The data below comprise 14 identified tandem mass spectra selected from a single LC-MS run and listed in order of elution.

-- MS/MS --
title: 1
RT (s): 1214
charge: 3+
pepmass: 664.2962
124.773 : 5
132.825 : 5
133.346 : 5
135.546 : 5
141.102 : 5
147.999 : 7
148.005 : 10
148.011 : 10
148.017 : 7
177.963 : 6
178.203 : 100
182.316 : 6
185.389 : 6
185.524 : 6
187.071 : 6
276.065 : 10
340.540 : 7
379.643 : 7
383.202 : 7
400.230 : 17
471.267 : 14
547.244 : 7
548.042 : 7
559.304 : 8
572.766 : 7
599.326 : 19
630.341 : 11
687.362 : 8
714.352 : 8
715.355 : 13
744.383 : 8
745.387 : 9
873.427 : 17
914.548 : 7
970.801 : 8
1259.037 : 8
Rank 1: [TMT6plex]-GGAGSAGGEC[Carbamidomethyl]DEDGAAPAGR
Posterior probability: 90%
Bond coverage: 9 of 19; Order taken from the database: G1-S5, C10-E12, G14-A15, P17-R20
Peak identities:
400.230 → y4
471.267 → y5
599.326 → y7
714.352 → y8
559.304 → b5
630.341 → b6
687.362 → b7
744.383 → b8
873.427 → b9
383.202 → y4-NH3

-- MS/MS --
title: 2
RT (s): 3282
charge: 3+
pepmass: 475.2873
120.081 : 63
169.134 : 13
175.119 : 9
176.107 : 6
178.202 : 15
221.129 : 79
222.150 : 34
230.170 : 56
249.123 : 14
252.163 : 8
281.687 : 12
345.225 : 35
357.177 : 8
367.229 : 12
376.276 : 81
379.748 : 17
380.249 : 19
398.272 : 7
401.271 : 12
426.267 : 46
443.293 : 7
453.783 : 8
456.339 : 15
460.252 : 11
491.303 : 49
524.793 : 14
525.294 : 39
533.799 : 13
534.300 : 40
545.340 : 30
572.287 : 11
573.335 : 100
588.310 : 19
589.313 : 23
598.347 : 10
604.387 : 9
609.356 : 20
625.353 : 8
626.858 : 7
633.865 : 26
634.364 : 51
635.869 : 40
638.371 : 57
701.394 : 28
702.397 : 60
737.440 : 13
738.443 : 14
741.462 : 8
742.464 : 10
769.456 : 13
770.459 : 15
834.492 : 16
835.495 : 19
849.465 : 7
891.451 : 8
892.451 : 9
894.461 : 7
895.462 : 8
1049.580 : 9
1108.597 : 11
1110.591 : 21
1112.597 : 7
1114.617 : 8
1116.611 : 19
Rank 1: [TMT6plex]-GRFPVFDK[TMT6plex]
Posterior probability: 99%
Bond coverage: 6 of 7; Protein's organism: Mus musculus; Order taken from the database: G1-R2
Peak identities:
376.276 → y1
491.303 → y2
638.371 → y3
737.440 → y4
834.492 → y5
443.293 → b2
222.150 → b2++
524.793 → b7++
426.267 → b2-NH3
573.335 → b3-NH3
769.456 → b5-NH3
120.081 → imm. F
230.170 → intact tag

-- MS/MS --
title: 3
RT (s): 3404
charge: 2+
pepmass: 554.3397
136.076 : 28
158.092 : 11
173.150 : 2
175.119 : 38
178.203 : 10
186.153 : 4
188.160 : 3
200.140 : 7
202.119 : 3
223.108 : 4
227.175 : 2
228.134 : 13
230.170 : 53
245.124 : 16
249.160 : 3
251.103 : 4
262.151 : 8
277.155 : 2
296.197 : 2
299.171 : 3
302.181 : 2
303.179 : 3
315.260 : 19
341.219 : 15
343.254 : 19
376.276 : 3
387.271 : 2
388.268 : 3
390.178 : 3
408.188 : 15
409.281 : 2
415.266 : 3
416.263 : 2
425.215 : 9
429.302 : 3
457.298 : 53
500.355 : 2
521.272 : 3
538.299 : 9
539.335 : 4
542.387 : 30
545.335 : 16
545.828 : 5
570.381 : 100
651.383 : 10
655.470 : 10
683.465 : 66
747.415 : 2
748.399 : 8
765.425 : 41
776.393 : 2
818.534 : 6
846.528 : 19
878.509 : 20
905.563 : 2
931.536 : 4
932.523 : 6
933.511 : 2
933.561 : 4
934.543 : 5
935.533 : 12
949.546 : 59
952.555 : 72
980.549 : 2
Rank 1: [TMT6plex]-INLIYSR
Posterior probability: 99%
Bond coverage: 6 of 6; Protein's organism: Mus musculus; Order taken from the database: none
Peak identities:
175.119 → y1
262.151 → y2
425.215 → y3
538.299 → y4
651.383 → y5
765.425 → y6
343.254 → b1
457.298 → b2
570.381 → b3
683.465 → b4
846.528 → b5
933.561 → b6
158.092 → y1-NH3
245.124 → y2-NH3
408.188 → y3-NH3
521.272 → y4-NH3
747.415 → y6-H2O
748.399 → y6-NH3
315.260 → a1
429.302 → a2
542.387 → a3
655.470 → a4
818.534 → a5
905.563 → a6
545.335 → precursor-H2O++
545.828 → precursor-NH3++
200.140 → int(NL-CO)
223.108 → int(YS-CO)
227.175 → int(LI)
228.134 → int(NL)
249.160 → int(IY-CO)
251.103 → int(YS)
277.155 → int(IY)
341.219 → int(NLI)
136.076 → imm. Y
230.170 → intact tag

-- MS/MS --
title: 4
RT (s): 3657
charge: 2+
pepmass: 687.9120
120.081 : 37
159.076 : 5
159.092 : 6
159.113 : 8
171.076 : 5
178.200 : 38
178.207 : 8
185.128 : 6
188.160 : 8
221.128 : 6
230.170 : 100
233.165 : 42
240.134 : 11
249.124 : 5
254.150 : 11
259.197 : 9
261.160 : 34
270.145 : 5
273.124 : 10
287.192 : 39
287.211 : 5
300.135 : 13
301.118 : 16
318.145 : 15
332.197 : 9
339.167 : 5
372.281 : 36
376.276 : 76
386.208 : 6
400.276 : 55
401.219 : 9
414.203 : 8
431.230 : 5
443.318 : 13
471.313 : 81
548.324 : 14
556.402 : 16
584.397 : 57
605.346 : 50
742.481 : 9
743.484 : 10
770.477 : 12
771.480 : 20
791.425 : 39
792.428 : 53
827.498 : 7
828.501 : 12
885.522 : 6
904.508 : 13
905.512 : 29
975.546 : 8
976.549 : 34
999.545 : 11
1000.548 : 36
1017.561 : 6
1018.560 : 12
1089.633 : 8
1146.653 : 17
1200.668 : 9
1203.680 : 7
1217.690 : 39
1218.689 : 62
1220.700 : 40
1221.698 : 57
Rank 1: [TMT6plex]-GIALWGGDK[TMT6plex]
Posterior probability: 99%
Bond coverage: 7 of 8; Protein's organism: Mus musculus; Order taken from the database: G7-D8
Peak identities:
376.276 → y1
548.324 → y3
605.346 → y4
791.425 → y5
904.508 → y6
975.546 → y7
287.192 → b1
400.276 → b2
471.313 → b3
584.397 → b4
770.477 → b5
827.498 → b6
999.545 → b8
259.197 → a1
372.281 → a2
443.318 → a3
556.402 → a4
742.481 → a5
159.092 → imm. W
230.170 → intact tag

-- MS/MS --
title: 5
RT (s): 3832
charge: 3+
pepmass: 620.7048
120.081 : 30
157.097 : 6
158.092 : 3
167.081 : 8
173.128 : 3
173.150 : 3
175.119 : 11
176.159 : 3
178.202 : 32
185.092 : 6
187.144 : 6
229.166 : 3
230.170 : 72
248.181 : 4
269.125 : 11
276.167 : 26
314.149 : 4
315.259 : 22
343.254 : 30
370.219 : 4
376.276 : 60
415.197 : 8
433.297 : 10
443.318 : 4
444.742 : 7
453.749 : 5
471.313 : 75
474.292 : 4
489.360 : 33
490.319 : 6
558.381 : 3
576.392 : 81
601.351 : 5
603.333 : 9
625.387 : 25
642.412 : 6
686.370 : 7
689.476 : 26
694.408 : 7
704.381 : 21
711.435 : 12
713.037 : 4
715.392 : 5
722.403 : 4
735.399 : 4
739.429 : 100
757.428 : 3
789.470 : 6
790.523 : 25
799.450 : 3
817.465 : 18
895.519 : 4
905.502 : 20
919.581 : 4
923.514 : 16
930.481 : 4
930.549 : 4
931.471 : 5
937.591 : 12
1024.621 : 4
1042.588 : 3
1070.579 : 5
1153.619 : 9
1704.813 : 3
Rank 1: [TMT6plex]-IQPGNPSFTLSLK[TMT6plex]
Posterior probability: 99%
Bond coverage: 11 of 12; Protein's organism: Mus musculus; Order taken from the database: P3-G4
Peak identities:
376.276 → y1
489.360 → y2
576.392 → y3
689.476 → y4
790.523 → y5
937.591 → y6
1024.621 → y7
343.254 → b1
471.313 → b2
625.387 → b4
739.429 → b5
923.514 → b7
1070.579 → b8
558.381 → y3-H2O
919.581 → y6-H2O
722.403 → b5-NH3
905.502 → b7-H2O
1153.619 → b9-H2O
315.259 → a1
443.318 → a2
711.435 → a5
895.519 → a7
1042.588 → a8
930.549 → precursor++
157.097 → int(PS-CO)
167.081 → int(PS-H2O)
185.092 → int(PS)
269.125 → int(PGN)
120.081 → imm. F
230.170 → intact tag

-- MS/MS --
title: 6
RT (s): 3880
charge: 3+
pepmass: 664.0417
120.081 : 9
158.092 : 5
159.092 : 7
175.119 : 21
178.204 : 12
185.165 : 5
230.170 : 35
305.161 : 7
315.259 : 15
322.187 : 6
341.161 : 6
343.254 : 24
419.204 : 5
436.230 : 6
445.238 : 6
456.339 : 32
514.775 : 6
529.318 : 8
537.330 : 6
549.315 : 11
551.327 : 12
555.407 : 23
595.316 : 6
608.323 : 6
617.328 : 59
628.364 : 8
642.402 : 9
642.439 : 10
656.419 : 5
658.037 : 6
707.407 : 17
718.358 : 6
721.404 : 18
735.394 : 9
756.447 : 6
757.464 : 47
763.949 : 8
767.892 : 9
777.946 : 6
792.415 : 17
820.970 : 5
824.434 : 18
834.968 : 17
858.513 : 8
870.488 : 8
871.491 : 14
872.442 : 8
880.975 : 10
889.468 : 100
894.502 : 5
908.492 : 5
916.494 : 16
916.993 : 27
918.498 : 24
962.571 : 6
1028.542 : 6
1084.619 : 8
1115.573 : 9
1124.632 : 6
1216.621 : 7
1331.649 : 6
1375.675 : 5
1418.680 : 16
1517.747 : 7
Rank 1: [TMT6plex]-LLVSDTSRPGWINFR
Posterior probability: 99%
Bond coverage: 13 of 14; Protein's organism: Mus musculus; Order taken from the database: S7-R8
Peak identities:
175.119 → y1
322.187 → y2
436.230 → y3
549.315 → y4
735.394 → y5
792.415 → y6
889.468 → y7
445.238 → y7++
617.328 → y10++
718.358 → y12++
767.892 → y13++
824.434 → y14++
343.254 → b1
456.339 → b2
555.407 → b3
642.439 → b4
757.464 → b5
858.513 → b6
551.327 → b8++
628.364 → b10++
721.404 → b11++
777.946 → b12++
834.968 → b13++
158.092 → y1-NH3
305.161 → y2-NH3
419.204 → y3-NH3
872.442 → y7-NH3
1028.542 → y8-NH3
514.775 → y8-NH3++
1115.573 → y9-NH3
1216.621 → y10-NH3
608.323 → y10-H2O++
1331.649 → y11-NH3
1418.680 → y12-NH3
1517.747 → y13-NH3
1084.619 → b8-NH3
315.259 → a1
658.037 → precursor-H2O+++
341.161 → int(PGW)
120.081 → imm. F
159.092 → imm. W
230.170 → intact tag

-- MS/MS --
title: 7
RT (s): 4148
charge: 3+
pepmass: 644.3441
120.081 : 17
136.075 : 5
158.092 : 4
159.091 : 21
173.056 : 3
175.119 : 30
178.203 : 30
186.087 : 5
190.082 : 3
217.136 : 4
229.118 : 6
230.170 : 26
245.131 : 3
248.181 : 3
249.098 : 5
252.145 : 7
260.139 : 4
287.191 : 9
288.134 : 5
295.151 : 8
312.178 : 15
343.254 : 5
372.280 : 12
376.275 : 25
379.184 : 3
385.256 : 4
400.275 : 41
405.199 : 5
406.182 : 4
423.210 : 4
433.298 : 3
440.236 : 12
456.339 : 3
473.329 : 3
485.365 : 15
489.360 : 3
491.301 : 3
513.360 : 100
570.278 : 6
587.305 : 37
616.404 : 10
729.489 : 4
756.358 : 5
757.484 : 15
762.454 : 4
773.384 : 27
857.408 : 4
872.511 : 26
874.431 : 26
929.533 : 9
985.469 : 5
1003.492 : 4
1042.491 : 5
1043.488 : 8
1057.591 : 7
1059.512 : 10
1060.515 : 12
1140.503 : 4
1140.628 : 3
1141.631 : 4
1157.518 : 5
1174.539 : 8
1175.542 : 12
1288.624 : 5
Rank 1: [TMT6plex]-GLLMLDGQTWFQHR
Posterior probability: 99%
Bond coverage: 12 of 13; Protein's organism: Mus musculus; Order taken from the database: M4-L5
Peak identities:
175.119 → y1
312.178 → y2
440.236 → y3
587.305 → y4
773.384 → y5
874.431 → y6
1059.512 → y8
1174.539 → y9
287.191 → b1
400.275 → b2
513.360 → b3
757.484 → b5
872.511 → b6
929.533 → b7
1057.591 → b8
158.092 → y1-NH3
295.151 → y2-NH3
423.210 → y3-NH3
570.278 → y4-NH3
756.358 → y5-NH3
857.408 → y6-NH3
985.469 → y7-NH3
1042.491 → y8-NH3
1157.518 → y9-NH3
1140.628 → b9-H2O
372.280 → a2
485.365 → a3
729.489 → a5
173.056 → int(DG)
186.087 → int(GQ)
217.136 → int(LM-CO)
229.118 → int(LD)
245.131 → int(LM)
260.139 → int(TW-CO)
288.134 → int(TW)
120.081 → imm. F
159.091 → imm. W
230.170 → intact tag
1060.515 → y8 isotope
1141.631 → b9-H2O isotope

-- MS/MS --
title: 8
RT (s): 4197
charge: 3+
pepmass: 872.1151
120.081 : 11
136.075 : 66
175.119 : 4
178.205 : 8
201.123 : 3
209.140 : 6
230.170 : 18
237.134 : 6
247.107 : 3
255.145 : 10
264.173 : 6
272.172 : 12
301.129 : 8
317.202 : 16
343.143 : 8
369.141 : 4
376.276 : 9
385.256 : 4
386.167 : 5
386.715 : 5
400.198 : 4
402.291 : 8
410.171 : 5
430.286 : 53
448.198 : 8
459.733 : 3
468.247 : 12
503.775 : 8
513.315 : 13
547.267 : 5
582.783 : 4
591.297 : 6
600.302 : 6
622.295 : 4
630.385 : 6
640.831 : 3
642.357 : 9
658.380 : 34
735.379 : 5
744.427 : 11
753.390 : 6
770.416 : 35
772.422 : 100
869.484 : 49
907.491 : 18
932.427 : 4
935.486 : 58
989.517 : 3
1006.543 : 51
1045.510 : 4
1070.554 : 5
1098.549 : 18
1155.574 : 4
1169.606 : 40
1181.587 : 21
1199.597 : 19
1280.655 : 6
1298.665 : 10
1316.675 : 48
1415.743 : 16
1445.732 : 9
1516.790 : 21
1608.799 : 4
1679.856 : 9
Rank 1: [TMT6plex]-SLPMNYYTVFYHVQEQLPR
Posterior probability: 99%
Bond coverage: 17 of 18; Protein's organism: Mus musculus; Order taken from the database: P3-M4
Peak identities:
175.119 → y1
272.172 → y2
385.256 → y3
513.315 → y4
642.357 → y5
770.416 → y6
869.484 → y7
1006.543 → y8
503.775 → y8++
1169.606 → y9
1316.675 → y10
1415.743 → y11
1516.790 → y12
1679.856 → y13
317.202 → b1
430.286 → b2
658.380 → b4
772.422 → b5
935.486 → b6
1098.549 → b7
1199.597 → b8
1298.665 → b9
1445.732 → b10
1608.799 → b11
255.145 → y2-NH3
753.390 → y6-NH3
989.517 → y8-NH3
1181.587 → b8-H2O
1280.655 → b9-H2O
402.291 → a2
630.385 → a4
744.427 → a5
907.491 → a6
1070.554 → a7
201.123 → int(TV)
209.140 → int(HV-CO)
237.134 → int(HV)
301.129 → int(YH)
343.143 → int(PMN)
386.167 → int(QEQ)
400.198 → int(YHV)
448.198 → int(FYH)
468.247 → int(EQLP)
547.267 → int(VFYH)
120.081 → imm. F
136.075 → imm. Y
230.170 → intact tag

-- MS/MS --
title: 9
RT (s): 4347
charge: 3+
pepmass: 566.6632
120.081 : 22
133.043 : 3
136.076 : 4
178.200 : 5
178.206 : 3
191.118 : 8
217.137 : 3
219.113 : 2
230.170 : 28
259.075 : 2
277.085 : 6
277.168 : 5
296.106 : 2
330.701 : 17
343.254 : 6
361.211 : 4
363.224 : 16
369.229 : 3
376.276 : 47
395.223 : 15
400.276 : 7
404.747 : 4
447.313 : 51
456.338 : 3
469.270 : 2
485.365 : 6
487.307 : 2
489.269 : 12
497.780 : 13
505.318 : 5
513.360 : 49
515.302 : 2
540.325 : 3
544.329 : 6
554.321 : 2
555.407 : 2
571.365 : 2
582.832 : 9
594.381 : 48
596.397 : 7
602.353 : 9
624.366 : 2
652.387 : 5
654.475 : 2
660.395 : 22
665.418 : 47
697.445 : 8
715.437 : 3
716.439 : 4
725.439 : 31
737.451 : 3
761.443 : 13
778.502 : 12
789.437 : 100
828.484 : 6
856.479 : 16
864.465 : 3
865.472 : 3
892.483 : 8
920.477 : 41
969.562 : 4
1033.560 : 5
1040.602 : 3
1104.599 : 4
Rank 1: [TMT6plex]-LGLM[Oxidation]EMIAFAK[TMT6plex]
Posterior probability: 99%
Bond coverage: 10 of 10; Order taken from the database: none
Peak identities:
376.276 → y1
447.313 → y2
594.381 → y3
665.418 → y4
778.502 → y5
343.254 → b1
400.276 → b2
513.360 → b3
660.395 → b4
789.437 → b5
920.477 → b6
1033.560 → b7
1104.599 → b8
596.397 → b4-CH4SO
725.439 → b5-CH4SO
856.479 → b6-CH4SO
969.562 → b7-CH4SO
1040.602 → b8-CH4SO
485.365 → a3
761.443 → a5
892.483 → a6
191.118 → int(AF-CO)
219.113 → int(AF)
259.075 → int(M[Oxidation]E-H2O)
277.085 → int(M[Oxidation]E)
120.081 → imm. F
230.170 → intact tag

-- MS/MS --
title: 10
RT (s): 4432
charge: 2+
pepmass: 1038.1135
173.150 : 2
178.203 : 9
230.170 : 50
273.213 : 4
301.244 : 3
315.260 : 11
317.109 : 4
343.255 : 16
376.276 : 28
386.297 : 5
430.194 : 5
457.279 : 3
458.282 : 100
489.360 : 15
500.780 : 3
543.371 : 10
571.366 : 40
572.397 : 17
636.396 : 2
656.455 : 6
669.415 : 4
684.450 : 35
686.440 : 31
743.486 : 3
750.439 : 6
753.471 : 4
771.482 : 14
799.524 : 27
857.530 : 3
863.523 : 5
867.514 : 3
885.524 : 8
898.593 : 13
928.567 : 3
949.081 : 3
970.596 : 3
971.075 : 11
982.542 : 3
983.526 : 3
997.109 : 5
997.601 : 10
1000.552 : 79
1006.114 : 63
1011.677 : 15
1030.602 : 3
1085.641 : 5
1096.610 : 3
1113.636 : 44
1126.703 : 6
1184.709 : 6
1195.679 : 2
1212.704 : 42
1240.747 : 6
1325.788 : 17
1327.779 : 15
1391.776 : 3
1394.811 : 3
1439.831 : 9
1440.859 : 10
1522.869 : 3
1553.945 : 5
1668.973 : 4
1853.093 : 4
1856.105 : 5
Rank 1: [TMT6plex]-LDILSNDLVINM[Oxidation]LK[TMT6plex]
Posterior probability: 99%
Bond coverage: 13 of 13; Order taken from the database: none
Peak identities:
376.276 → y1
489.360 → y2
636.396 → y3
750.439 → y4
863.523 → y5
1391.776 → y10
343.255 → b1
458.282 → b2
571.366 → b3
684.450 → b4
771.482 → b5
885.524 → b6
1000.552 → b7
1113.636 → b8
1212.704 → b9
1325.788 → b10
1439.831 → b11
572.397 → y3-CH4SO
686.440 → y4-CH4SO
799.524 → y5-CH4SO
898.593 → y6-CH4SO
1011.677 → y7-CH4SO
1126.703 → y8-CH4SO
1240.747 → y9-CH4SO
1327.779 → y10-CH4SO
1440.859 → y11-CH4SO
1553.945 → y12-CH4SO
1668.973 → y13-CH4SO
753.471 → b5-H2O
867.514 → b6-H2O
982.542 → b7-H2O
983.526 → b7-NH3
1096.610 → b8-NH3
1195.679 → b9-NH3
1522.869 → b12-CH4SO
315.260 → a1
543.371 → a3
656.455 → a4
743.486 → a5
857.530 → a6
1085.641 → a8
1184.709 → a9
1006.114 → precursor-CH4SO++
317.109 → int(SND)
430.194 → int(LSND)
230.170 → intact tag

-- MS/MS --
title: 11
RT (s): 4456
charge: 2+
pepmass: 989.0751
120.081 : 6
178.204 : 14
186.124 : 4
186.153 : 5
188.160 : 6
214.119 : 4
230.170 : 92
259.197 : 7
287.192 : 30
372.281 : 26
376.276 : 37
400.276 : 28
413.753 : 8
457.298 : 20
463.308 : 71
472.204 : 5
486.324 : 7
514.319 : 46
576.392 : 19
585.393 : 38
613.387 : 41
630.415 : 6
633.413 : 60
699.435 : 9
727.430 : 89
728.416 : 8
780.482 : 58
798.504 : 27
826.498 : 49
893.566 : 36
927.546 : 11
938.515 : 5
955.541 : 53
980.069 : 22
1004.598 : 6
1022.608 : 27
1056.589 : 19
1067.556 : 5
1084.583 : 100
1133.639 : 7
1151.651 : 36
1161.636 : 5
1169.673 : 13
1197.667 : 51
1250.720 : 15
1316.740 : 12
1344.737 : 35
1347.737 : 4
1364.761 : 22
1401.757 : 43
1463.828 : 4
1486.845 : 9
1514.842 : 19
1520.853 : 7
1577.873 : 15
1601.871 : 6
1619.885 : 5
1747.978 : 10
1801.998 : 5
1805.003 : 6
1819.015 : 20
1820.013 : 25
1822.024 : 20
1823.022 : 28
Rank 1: [TMT6plex]-GLGGVNVEELFGISK[TMT6plex]
Posterior probability: 99%
Bond coverage: 14 of 14; Protein's organism: Mus musculus; Order taken from the database: none
Peak identities:
376.276 → y1
463.308 → y2
576.392 → y3
633.413 → y4
780.482 → y5
893.566 → y6
1022.608 → y7
1151.651 → y8
1250.720 → y9
1364.761 → y10
1463.828 → y11
1520.853 → y12
1577.873 → y13
287.192 → b1
400.276 → b2
457.298 → b3
514.319 → b4
613.387 → b5
727.430 → b6
826.498 → b7
955.541 → b8
1084.583 → b9
1197.667 → b10
1344.737 → b11
1401.757 → b12
1514.842 → b13
1601.871 → b14
1004.598 → y7-H2O
1133.639 → y8-H2O
1347.737 → y10-NH3
938.515 → b8-NH3
1067.556 → b9-NH3
259.197 → a1
372.281 → a2
486.324 → a4
585.393 → a5
699.435 → a6
798.504 → a7
927.546 → a8
1056.589 → a9
1169.673 → a10
1316.740 → a11
1486.845 → a13
980.069 → precursor-H2O++
186.124 → int(VN-CO)
214.119 → int(VN)
472.204 → int(NVEE)
120.081 → imm. F
230.170 → intact tag

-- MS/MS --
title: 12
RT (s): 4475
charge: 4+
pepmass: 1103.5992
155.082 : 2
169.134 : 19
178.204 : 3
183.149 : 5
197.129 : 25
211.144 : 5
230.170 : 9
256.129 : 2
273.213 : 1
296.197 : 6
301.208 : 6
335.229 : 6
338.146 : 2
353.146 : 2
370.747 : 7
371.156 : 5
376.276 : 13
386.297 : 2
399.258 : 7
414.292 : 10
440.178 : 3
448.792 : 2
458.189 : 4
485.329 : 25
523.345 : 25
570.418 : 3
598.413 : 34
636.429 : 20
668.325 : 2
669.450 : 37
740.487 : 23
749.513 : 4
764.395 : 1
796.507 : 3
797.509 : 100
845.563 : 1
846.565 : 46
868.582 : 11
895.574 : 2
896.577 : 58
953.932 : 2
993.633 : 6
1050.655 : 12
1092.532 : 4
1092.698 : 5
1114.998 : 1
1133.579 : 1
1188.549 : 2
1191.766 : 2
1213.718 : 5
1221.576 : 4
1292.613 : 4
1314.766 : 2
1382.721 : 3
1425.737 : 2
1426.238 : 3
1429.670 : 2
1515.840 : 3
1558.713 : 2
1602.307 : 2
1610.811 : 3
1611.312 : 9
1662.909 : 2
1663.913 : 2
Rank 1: [TMT6plex]-AIAIAAGVPVVPGTDSPISSLHEAHEFSNTYGFPIIFK[TMT6plex]
Posterior probability: 99%
Bond coverage: 23 of 37; Protein's organism: Mus musculus; Order taken from the database: P12-D15, S16-L21, H22-E26, S28-N29, G32-F33
Peak identities:
376.276 → y1
523.345 → y2
636.429 → y3
749.513 → y4
846.565 → y5
1050.655 → y7
1213.718 → y8
1314.766 → y9
1515.840 → y11
1662.909 → y12
1133.579 → y17++
1425.737 → y23++
1610.811 → y27++
301.208 → b1
414.292 → b2
485.329 → b3
598.413 → b4
669.450 → b5
740.487 → b6
797.509 → b7
896.577 → b8
993.633 → b9
1092.698 → b10
1191.766 → b11
1602.307 → y27-NH3++
273.213 → a1
386.297 → a2
570.418 → a4
868.582 → a8
155.082 → int(PG)
169.134 → int(VP-CO)
183.149 → int(PI-CO)
197.129 → int(VP)
211.144 → int(PI)
256.129 → int(PGT)
296.197 → int(VPV)
338.146 → int(HEA)
371.156 → int(PGTD)
458.189 → int(PGTDS)
230.170 → intact tag
1426.238 → y23++ isotope
1611.312 → y27++ isotope
1663.913 → y12 isotope

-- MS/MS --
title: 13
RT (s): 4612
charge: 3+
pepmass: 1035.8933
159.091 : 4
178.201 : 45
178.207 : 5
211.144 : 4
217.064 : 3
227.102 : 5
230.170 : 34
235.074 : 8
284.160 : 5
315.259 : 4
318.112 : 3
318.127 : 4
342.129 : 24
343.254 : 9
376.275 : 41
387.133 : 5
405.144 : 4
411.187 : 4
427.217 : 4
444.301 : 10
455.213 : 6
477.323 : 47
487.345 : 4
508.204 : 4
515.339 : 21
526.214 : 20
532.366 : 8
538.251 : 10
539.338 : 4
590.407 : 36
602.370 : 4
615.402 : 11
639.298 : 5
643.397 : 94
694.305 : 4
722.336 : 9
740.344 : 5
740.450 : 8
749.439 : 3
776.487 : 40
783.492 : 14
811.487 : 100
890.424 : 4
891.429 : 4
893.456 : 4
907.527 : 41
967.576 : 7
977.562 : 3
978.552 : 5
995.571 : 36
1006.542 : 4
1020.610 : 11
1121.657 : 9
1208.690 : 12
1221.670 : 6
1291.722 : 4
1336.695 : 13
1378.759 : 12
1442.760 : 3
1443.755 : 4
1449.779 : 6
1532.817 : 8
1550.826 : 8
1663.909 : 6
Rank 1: [TMT6plex]-LTAQPAPSPEDLTLSM[Oxidation]STIMWLTK[TMT6plex]
Posterior probability: 99%
Bond coverage: 20 of 23; Protein's organism: Mus musculus; Order taken from the database: P7-S8, P9-E10, S15-M16
Peak identities:
376.275 → y1
477.323 → y2
590.407 → y3
776.487 → y4
907.527 → y5
1020.610 → y6
1121.657 → y7
1208.690 → y8
1442.760 → y10
343.254 → b1
444.301 → b2
515.339 → b3
643.397 → b4
740.450 → b5
811.487 → b6
995.571 → b8
1221.670 → b10
1336.695 → b11
1449.779 → b12
1550.826 → b13
1663.909 → b14
1291.722 → y9-CH4SO
1378.759 → y10-CH4SO
977.562 → b8-H2O
978.552 → b8-NH3
1532.817 → b13-H2O
315.259 → a1
487.345 → a3
615.402 → a4
783.492 → a6
967.576 → a8
217.064 → int(SM[Oxidation]-H2O)
227.102 → int(PE)
235.074 → int(SM[Oxidation])
318.127 → int(MW)
342.129 → int(PED)
411.187 → int(PSPE)
455.213 → int(PEDL)
526.214 → int(PSPED)
639.298 → int(PSPEDL)
159.091 → imm. W
230.170 → intact tag
1443.755 → y10 isotope

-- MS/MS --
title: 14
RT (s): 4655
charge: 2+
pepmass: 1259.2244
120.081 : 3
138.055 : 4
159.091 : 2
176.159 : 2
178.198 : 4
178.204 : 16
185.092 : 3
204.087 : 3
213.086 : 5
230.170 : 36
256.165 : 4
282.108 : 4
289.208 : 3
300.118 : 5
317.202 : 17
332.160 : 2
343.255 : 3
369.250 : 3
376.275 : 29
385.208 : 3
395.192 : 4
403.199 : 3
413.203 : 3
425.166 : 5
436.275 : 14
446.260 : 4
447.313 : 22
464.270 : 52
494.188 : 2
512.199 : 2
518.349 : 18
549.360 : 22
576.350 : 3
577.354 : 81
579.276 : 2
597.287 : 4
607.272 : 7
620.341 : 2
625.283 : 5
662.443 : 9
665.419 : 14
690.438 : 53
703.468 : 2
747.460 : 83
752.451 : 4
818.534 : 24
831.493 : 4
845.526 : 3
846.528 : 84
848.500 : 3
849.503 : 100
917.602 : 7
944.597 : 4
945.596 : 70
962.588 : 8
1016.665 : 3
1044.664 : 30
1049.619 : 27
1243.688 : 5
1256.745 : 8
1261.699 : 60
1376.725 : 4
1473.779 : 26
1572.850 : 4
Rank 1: [TMT6plex]-SFLIGVVVPDPDSLPSFAAK[TMT6plex]
Posterior probability: 99%
Bond coverage: 18 of 19; Protein's organism: Mus musculus; Order taken from the database: P11-D12
Peak identities:
376.275 → y1
447.313 → y2
518.349 → y3
665.419 → y4
752.451 → y5
849.503 → y6
962.588 → y7
1049.619 → y8
1261.699 → y10
1376.725 → y11
1473.779 → y12
1572.850 → y13
317.202 → b1
464.270 → b2
577.354 → b3
690.438 → b4
747.460 → b5
846.528 → b6
945.596 → b7
1044.664 → b8
1256.745 → b10
831.493 → y6-H2O
1243.688 → y10-H2O
446.260 → b2-H2O
289.208 → a1
436.275 → a2
549.360 → a3
662.443 → a4
818.534 → a6
917.602 → a7
1016.665 → a8
185.092 → int(PS)
213.086 → int(PD)
256.165 → int(GVV)
282.108 → int(PDS-H2O)
300.118 → int(PDS)
332.160 → int(PSF)
369.250 → int(IGVV)
385.208 → int(SLPS)
403.199 → int(PSFA)
413.203 → int(PDSL)
425.166 → int(PDPD)
512.199 → int(PDPDS)
597.287 → int(PDSLPS)
625.283 → int(PDPDSL)
120.081 → imm. F
230.170 → intact tag

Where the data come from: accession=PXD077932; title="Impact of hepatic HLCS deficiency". Sample: Mus musculus. The sample: run type: fraction series; material: liver; genotype: Hlcs floxed; time: 24 h fasted; tmt mix: eGFP-injected control and iCre-injected Hlcs liver knockout; fraction: 12. The peptides result from digestion with trypsin. Which instrument and fragmentation? Orbitrap Fusion Lumos and HCD.